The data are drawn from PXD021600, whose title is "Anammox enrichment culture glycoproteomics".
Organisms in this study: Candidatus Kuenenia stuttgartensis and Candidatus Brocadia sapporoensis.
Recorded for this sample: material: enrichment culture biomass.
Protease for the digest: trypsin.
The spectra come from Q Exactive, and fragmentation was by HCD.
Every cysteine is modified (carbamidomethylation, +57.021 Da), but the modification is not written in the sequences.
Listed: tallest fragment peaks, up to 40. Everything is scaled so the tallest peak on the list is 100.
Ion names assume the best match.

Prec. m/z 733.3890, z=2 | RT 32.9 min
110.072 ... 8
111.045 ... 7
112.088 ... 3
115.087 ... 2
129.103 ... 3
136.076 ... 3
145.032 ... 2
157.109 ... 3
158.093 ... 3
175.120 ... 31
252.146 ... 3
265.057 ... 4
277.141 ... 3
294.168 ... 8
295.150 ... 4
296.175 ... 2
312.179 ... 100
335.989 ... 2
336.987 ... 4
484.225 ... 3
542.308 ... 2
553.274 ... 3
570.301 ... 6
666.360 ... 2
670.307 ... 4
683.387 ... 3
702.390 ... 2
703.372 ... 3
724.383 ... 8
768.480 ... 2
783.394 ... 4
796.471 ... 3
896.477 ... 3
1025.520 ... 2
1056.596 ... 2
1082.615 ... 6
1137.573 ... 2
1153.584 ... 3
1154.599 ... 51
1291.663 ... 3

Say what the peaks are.
175.120 is y1 +R, 312.179 is y2 +H, 484.225 is y4 +GD, 670.307 is y5 +W, 783.394 is y6 +I, 896.477 is y7 +I, 1025.520 is y8 +E, 1153.584 is y9 +Q, 570.301 is b5, 683.387 is b6 +I, 796.471 is b7 +I, 1154.599 is b10 +WGD, 1291.663 is b11 +H, 157.109 is y1-H2O, 158.093 is y1-NH3, 294.168 is y2-H2O, 295.150 is y2-NH3, 296.175 is b3-NH3, 553.274 is b5-NH3, 666.360 is b6-NH3, 1137.573 is b10-NH3, 129.103 is a2, 542.308 is a5, 768.480 is a7, 724.383 is precursor-H2O^2, 110.072 is imm. H, 112.088 is imm. R-NH3

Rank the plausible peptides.
VGRQEIIWGDHR (99%)

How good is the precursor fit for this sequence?
Theoretical m/z = 733.3866, thus error = +3.3 ppm.

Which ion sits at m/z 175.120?
At m/z 175.120: y1, corresponding to the last residue (R), charge 1+.

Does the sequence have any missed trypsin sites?
1 in total, after R3.

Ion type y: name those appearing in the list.
y1, y2, y4, y5, y6, y7, y8 and y9.